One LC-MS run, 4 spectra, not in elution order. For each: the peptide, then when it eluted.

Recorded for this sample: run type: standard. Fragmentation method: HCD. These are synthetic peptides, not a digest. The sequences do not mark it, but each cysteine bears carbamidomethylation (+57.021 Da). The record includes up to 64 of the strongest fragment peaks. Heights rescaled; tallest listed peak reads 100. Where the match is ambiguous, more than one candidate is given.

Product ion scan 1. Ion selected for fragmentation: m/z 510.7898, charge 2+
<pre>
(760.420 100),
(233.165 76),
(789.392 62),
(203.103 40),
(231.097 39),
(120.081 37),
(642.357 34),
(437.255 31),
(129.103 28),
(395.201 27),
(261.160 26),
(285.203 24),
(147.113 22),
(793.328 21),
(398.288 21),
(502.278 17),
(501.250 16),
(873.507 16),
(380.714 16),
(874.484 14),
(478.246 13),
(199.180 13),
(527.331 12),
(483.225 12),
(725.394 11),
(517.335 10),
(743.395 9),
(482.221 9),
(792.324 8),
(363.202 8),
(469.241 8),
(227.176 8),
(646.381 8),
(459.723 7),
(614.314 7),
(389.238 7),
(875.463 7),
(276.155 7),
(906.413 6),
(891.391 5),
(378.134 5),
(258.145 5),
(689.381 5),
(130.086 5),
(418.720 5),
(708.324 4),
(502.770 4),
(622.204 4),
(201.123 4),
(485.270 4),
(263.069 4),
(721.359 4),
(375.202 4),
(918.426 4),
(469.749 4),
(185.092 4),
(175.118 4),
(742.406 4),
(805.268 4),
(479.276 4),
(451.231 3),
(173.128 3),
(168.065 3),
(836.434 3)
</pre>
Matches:
  FLNEKLEK [0.99]
Ions assigned: y1 (147.11); y2 (276.16); y3 (389.24); y4 (517.34); y5 (646.38); y6 (760.42); y6++ (380.71); y7 (873.51); y7++ (437.26); b2 (261.16); b3 (375.20); y1-H2O (129.10); y1-NH3 (130.09); y2-H2O (258.15); y6-H2O (742.41); y6-NH3 (743.40); a2 (233.17); prec-NH3++ (502.28); int. LNEK (485.27); Imm-F (120.08)
Recorded at 23.0 min

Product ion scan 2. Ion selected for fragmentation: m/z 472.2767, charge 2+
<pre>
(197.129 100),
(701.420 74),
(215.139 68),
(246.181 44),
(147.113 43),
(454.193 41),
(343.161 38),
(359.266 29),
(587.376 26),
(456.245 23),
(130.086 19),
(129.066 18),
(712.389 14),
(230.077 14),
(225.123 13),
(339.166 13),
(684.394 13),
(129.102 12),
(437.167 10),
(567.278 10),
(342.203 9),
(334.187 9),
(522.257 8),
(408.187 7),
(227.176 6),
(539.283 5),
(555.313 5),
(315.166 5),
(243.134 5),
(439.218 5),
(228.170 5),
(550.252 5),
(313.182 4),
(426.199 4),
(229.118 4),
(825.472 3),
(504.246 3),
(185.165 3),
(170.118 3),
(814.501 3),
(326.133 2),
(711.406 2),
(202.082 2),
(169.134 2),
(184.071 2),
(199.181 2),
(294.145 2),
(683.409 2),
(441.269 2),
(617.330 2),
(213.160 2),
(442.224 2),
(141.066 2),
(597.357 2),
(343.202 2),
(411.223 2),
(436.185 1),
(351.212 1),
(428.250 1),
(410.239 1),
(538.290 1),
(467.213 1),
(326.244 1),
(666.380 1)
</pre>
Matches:
  EINDLLVK [0.99]
Ions assigned: y1 (147.11); y2 (246.18); y3 (359.27); y5 (587.38); y6 (701.42); y6++ (351.21); y7 (814.50); b2 (243.13); y1-H2O (129.10); y1-NH3 (130.09); y2-H2O (228.17); y6-H2O (683.41); y6-NH3 (684.39); b2-H2O (225.12); b3-H2O (339.17); b4-H2O (454.19); b5-H2O (567.28); a2 (215.14); int. LV-CO (185.17); int. LL-CO (199.18); int. ND-CO (202.08); int. LV (213.16); int. LL (227.18); int. DL (229.12); int. ND (230.08); int. LLV (326.24); int. DLL (342.20); int. IND (343.16); int. DLLV (441.27); int. INDL (456.25)
Recorded at 34.7 min

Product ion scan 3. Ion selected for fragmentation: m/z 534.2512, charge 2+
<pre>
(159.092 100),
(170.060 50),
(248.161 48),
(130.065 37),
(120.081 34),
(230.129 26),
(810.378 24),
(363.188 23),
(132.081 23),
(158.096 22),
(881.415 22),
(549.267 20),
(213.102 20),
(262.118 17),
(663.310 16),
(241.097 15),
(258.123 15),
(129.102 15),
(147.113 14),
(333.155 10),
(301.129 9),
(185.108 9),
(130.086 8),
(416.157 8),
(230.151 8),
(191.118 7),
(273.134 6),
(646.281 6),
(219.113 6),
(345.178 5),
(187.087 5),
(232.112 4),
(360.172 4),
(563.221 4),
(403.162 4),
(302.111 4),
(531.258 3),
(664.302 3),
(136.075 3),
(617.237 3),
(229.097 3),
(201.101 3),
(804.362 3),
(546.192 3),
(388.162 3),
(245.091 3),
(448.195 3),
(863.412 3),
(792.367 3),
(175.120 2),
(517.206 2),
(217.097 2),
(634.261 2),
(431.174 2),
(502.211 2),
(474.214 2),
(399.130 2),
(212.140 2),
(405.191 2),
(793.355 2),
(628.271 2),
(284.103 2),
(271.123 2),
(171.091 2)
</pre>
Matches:
  WAFNWDTK [0.99]
Ions assigned: y1 (147.11); y2 (248.16); y3 (363.19); y4 (549.27); y5 (663.31); y6 (810.38); y7 (881.42); b2 (258.12); b3 (405.19); y1-H2O (129.10); y1-NH3 (130.09); y2-H2O (230.15); y3-H2O (345.18); y4-H2O (531.26); y5-NH3 (646.28); y6-H2O (792.37); y6-NH3 (793.36); y7-H2O (863.41); b4-NH3 (502.21); a2 (230.13); int. AF-CO (191.12); int. AF (219.11); int. FN (262.12); int. NW-CO (273.13); int. NW (301.13); int. WD (302.11); int. AFN (333.16); int. WDT (403.16); int. NWD (416.16); int. FNW (448.20); int. NWDT (517.21); int. FNWD (563.22); Imm-F (120.08); Imm-W (159.09)
Recorded at 42.3 min

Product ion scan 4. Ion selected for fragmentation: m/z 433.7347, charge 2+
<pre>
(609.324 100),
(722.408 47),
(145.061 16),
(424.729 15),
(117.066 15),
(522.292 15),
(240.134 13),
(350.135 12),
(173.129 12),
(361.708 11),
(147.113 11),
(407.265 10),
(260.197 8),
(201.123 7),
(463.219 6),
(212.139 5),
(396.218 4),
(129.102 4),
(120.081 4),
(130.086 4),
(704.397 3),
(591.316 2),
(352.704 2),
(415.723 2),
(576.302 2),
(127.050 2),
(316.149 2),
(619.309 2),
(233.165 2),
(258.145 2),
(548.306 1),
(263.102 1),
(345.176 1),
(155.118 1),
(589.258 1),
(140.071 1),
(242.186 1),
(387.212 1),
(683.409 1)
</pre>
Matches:
  GSLSDFLK [0.99]
Ions assigned: y1 (147.11); y2 (260.20); y3 (407.27); y4 (522.29); y5 (609.32); y6 (722.41); y6++ (361.71); b2 (145.06); b3 (258.15); b4 (345.18); y1-H2O (129.10); y1-NH3 (130.09); y2-H2O (242.19); y5-H2O (591.32); y6-H2O (704.40); y6-H2O++ (352.70); y7-H2O++ (396.22); b2-H2O (127.05); b3-H2O (240.13); b6-H2O (589.26); a2 (117.07); prec-H2O++ (424.73); int. SL-CO (173.13); int. SL (201.12); int. DF (263.10); int. LSD (316.15); int. SDF (350.14); int. LSDF (463.22); Imm-F (120.08)
Recorded at 40.3 min